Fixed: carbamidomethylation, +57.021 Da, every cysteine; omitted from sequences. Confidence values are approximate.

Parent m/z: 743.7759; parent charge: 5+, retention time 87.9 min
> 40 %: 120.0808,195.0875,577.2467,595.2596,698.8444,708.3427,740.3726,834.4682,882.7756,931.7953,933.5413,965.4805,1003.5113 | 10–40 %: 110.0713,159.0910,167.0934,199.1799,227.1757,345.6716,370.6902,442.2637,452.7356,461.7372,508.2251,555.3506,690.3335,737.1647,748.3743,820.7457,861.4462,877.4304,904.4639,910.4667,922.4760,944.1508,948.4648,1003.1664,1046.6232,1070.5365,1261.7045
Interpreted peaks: y6 at 740.3726; y6^2 at 370.6902; y7 at 877.4304; y8 at 948.4648; y12^2 at 698.8444; y13^2 at 748.3743; y21^3 at 820.7457; y22^3 at 882.7756; y23^3 at 931.7953; y24^3 at 965.4805; y25^3 at 1003.1664; b2 at 195.0875; b7 at 508.2251; b8 at 595.2596; b9 at 708.3427; b11 at 922.4760; b11^2 at 461.7372; b8-H2O at 577.2467; b9-H2O at 690.3335; b9-H2O^2 at 345.6716; b11-H2O at 904.4639; b11-H2O^2 at 452.7356; a2 at 167.0934; int IL-CO at 199.1799; int IL at 227.1757; H immonium at 110.0713; F immonium at 120.0808; W immonium at 159.0910
Rank 1: GHGAGGASILTFWDARLYKM[+15.9949]AVGFMLAHPYGFTR
Estimated confidence: fairly high
Error: +1.2 ppm; Matched intensity: 72%; Order taken from the database: G1-H2, G3-A7, D14-A21, G23-L26, P29-R34

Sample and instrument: The sample was taken from Homo sapiens. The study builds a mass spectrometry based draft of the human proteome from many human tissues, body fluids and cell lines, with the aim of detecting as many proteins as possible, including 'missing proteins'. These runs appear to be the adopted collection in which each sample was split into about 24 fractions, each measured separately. Digested with trypsin. Which fragmentation method? HCD.